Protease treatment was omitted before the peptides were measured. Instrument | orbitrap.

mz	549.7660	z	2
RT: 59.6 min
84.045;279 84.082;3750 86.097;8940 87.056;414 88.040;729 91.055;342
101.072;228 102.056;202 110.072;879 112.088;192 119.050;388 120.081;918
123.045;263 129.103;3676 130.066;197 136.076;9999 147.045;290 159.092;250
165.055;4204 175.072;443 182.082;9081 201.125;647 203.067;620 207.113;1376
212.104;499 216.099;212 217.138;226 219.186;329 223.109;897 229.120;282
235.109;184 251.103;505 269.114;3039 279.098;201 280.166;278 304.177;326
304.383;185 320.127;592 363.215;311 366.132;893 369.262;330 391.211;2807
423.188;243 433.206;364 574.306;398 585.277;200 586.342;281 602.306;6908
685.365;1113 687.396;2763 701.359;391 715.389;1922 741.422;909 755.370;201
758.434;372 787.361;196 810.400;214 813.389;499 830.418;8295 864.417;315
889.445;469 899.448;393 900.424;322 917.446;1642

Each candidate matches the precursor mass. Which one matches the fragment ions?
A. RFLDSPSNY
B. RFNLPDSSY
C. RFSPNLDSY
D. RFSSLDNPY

(C)
Matched b and y ion counts: 3 for A, 5 for B, 8 for C and 4 for D.

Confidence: 0.99
Identified fragments:
mz,ion
182.082,y1+
269.114,y2+
304.177,b2+
391.211,b3+
602.306,b5+
715.389,b6+
830.418,b7+
917.446,b8+
251.103,y2-H2O+
366.132,y3-H2O+
585.277,b5-NH3+
813.389,b7-NH3+
899.448,b8-H2O+
900.424,b8-NH3+
363.215,a3+
687.396,a6+
175.072,int. DS-CO
201.125,int. LD-CO
203.067,int. DS
207.113,int. FS-CO
212.104,int. PN
229.120,int. LD
235.109,int. FS
86.097,immonium L/I
87.056,immonium N
88.040,immonium D
112.088,immonium R-NH3
120.081,immonium F
136.076,immonium Y